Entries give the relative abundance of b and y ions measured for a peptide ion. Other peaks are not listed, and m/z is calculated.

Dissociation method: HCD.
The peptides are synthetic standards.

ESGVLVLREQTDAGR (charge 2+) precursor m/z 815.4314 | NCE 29
175.119 16 y1
217.082 2 b2
274.103 6 b3
303.178 100 y3
373.172 4 b4
486.256 4 b5
519.252 3 y5
585.324 3 b6
647.311 7 y6
707.394 3 y13^2
750.910 27 y14^2
776.353 7 y7
854.509 4 b8
983.552 5 b9
1111.611 3 b10
1327.685 67 b12
1455.744 5 b14

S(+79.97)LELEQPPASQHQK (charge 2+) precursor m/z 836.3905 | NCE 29
147.113 2 y1
275.171 2 y2
281.090 7 b2
410.132 24 b3
412.230 3 y3
446.735 5 y8^2
523.216 5 b4
540.289 2 y4
627.321 5 y5
631.828 7 y11^2
652.259 6 b5
696.349 4 y12^2
698.358 2 y6
752.891 1 y13^2
780.318 2 b6
795.411 11 y7
892.464 100 y8
1020.522 7 y9
1149.565 9 y10
1262.649 6 y11

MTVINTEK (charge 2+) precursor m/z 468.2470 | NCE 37
147.113 32 y1
233.095 30 b2
276.155 27 y2
332.164 2 b3
377.203 63 y3
491.246 91 y4
604.330 100 y5
703.398 65 y6
804.446 45 y7

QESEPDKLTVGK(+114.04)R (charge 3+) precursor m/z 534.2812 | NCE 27
175.119 2 y1
237.643 1 y3^2
258.108 8 b2
287.177 5 y4^2
337.701 3 y5^2
345.140 1 b3
394.243 3 y6^2
417.257 4 y2
458.290 9 y7^2
474.278 44 y3
514.748 1 b9^2
515.804 3 y8^2
564.330 100 y9^2
573.347 36 y4
628.852 5 y10^2
672.367 50 y11^2
674.394 43 y5
686.263 1 b6
736.889 10 y12^2
787.478 13 y6
814.358 2 b7
915.573 1 y7

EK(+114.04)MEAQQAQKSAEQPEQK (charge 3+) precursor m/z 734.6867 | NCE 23
147.113 4 y1
275.171 8 y2
315.166 2 y5^2
372.188 18 b2
501.267 17 y4
503.228 7 b3
522.770 8 y9^2
586.799 4 y10^2
622.318 9 y11^2
629.325 7 y5
632.271 3 b4
643.812 2 b10^2
686.347 9 y12^2
687.328 3 b11^2
722.846 8 b12^2
750.376 14 y13^2
758.368 8 y6
785.895 25 y14^2
787.367 4 b13^2
829.405 6 y7
850.416 38 y15^2
851.397 17 b14^2
915.936 92 y16^2
916.437 100 y8
964.444 8 b16^2
1028.474 5 b17^2
1030.462 3 b8
1044.532 5 y9

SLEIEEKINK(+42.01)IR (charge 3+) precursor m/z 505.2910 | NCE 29
175.119 5 y1
201.123 29 b2
288.203 4 y2
330.166 9 b3
407.269 8 y6^2
458.309 3 y3
471.790 13 y7^2
536.311 24 y8^2
572.352 18 y4
592.854 52 y9^2
657.375 100 y10^2
685.436 17 y5
713.917 3 y11^2
813.531 7 y6
942.573 6 y7
1071.616 5 y8

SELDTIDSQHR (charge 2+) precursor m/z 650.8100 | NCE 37
175.119 35 y1
217.082 100 b2
312.178 5 y2
321.651 2 y5^2
330.166 18 b3
378.193 3 y6^2
428.717 3 y7^2
440.236 7 y3
445.193 5 b4
486.231 4 y8^2
527.268 72 y4
542.773 3 y9^2
546.241 2 b5
642.295 73 y5
755.379 36 y6
856.427 54 y7
971.454 57 y8
1084.538 25 y9

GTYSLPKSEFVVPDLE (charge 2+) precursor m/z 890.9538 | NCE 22
261.145 4 y2
473.224 100 y4
522.256 2 b5
572.293 10 y5
605.311 3 b11^2
654.845 4 b12^2
760.885 1 b14^2
817.427 3 b15^2
1110.547 2 b10
1209.615 7 b11
1259.652 6 y11
1308.683 47 b12

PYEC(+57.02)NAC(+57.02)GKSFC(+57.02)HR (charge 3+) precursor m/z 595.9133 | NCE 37
175.119 49 y1
261.123 27 b2
312.178 15 y2
390.166 14 b3
446.216 4 y7^2
472.209 26 y3
526.232 15 y8^2
561.750 10 y9^2
618.772 10 y10^2
619.277 42 y4
664.240 5 b5
698.787 26 y11^2
706.309 100 y5
763.308 29 y12^2
834.404 18 y6
844.840 18 y13^2
891.425 62 y7
1051.456 50 y8
1122.493 25 y9
1236.536 16 y10